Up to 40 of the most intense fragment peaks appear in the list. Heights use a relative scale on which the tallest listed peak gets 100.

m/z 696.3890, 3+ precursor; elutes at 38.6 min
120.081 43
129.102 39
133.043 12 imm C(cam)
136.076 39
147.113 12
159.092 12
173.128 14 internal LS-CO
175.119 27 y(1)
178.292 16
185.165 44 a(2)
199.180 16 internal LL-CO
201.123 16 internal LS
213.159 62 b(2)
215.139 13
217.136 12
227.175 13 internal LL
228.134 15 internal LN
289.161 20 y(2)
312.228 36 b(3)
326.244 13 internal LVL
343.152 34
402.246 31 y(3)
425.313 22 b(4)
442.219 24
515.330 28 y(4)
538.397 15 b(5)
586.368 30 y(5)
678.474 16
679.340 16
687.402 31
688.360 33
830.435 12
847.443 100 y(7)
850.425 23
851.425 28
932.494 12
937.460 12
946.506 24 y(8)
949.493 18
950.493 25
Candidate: VLVLLSGGVDSTVC[+57.0215]TALLNR, 0.99
Modified residues: carbamidomethylation on C14; Theoretical neutral mass: 2086.1456 Da; Precursor error: -0.2 ppm; Intensity explained: 53%; Bonds covered: 11 of 19; Protein match: GMP synthase [glutamine-hydrolyzing] (Gmps, Q3THK7); Measured neutral mass: 2086.145 Da; Stretches of unproven order: V1-L2, S6-T12, C14-T15

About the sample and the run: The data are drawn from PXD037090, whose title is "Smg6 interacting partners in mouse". In terms of species, the sample is from Mus musculus. Adult mouse testis lysate in nondenaturing buffer; IP with anti-SMG6, anti-SMG7 or rabbit IgG on Dynabeads Protein G; washed; nanoLC (C18, 30 min gradient) Orbitrap MS with HCD data-dependent acquisition. Sample conditions: material: chromatoid body from testis; genotype: Smg6 germ-cell conditional knockout (Ngn3-Cre); extract: DDX4 immunoprecipitation (chromatoid body isolation). The protease used was trypsin. Tandem mass spectra were obtained on LTQ Orbitrap Elite by means of HCD fragmentation.